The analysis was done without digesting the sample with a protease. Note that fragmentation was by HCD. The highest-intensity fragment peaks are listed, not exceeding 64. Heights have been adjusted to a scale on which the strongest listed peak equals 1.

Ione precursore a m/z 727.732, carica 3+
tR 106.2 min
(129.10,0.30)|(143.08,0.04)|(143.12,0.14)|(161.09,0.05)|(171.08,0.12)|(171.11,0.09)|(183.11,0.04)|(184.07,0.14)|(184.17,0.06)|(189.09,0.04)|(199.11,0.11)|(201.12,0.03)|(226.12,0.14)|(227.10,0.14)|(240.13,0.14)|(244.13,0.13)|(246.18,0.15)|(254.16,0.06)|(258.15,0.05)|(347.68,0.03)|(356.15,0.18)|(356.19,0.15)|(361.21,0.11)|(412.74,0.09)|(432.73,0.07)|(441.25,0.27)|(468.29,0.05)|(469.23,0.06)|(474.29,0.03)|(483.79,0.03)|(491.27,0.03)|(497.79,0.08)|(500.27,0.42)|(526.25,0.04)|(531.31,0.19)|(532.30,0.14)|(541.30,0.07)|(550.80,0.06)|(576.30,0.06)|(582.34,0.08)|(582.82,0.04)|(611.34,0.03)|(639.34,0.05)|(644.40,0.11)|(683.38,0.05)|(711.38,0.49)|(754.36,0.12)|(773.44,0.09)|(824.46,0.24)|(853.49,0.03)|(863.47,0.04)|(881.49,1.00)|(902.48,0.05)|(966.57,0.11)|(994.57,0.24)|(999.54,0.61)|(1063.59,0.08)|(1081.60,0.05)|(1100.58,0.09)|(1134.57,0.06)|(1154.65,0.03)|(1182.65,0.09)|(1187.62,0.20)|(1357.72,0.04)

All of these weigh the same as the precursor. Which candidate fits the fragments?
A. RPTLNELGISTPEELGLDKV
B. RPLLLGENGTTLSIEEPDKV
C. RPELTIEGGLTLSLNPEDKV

A

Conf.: very strong
Identified fragments: internal-LG-CO 143.12, internal-ST-CO 161.09, internal-ST-H2O 171.08, internal-LG 171.11, internal-IS-H2O 183.11, internal-ST 189.09, internal-PT 199.11, internal-IS 201.12, internal-PE 227.10, internal-GIS-H2O 240.13, internal-DK 244.13, y2 246.18, b2 254.16, internal-GIS 258.15, b6-NH3++ 347.68, internal-PEE 356.15, b6++ 356.19, y3 361.21, b7++ 412.74, b8-NH3++ 432.73, b8++ 441.25, b4 468.29, internal-PEEL 469.23, y4 474.29, y9-H2O++ 491.27, b9++ 497.79, y9++ 500.27, internal-PEELG 526.25, y5 531.31, b10-H2O++ 532.30, b10++ 541.30, y10++ 550.80, b5 582.34, b11-H2O++ 582.82, internal-PEELGL 639.34, y6 644.40, a6 683.38, b6 711.38, y7 773.44, b7 824.46, a8 853.49, b8-H2O 863.47, b8 881.49, y8 902.48, a9 966.57, b9 994.57, y9 999.54, b10-H2O 1063.59, b10 1081.60, y10 1100.58, a11 1154.65, b11 1182.65, y11 1187.62, y13 1357.72